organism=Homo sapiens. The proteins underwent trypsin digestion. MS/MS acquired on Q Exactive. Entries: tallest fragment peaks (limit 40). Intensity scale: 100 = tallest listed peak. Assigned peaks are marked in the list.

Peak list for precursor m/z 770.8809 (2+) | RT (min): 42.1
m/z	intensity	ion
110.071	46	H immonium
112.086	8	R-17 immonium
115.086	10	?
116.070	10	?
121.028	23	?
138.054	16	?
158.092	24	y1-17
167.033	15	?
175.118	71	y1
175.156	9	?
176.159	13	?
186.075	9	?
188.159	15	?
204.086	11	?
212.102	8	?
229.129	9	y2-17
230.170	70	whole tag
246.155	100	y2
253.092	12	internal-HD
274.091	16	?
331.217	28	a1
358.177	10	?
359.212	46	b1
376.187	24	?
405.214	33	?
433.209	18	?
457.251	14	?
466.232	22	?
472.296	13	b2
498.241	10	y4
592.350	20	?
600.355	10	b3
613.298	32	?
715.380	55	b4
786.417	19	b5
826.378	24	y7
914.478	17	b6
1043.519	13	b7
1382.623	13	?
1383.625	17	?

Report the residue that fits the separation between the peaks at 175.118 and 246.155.
The residue matching the gap of 71.037 is alanine (A), residue mass 71.037.

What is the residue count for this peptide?
Residue count: 11.

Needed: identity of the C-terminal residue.
Arginine, symbol R.

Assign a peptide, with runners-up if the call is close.
(tmt)-ELQDAQEHDAR (99%)

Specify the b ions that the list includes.
b1, b2, b3, b4, b5, b6 and b7.

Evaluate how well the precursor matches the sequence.
The calculated m/z is 770.8813, so the error is -0.5 ppm.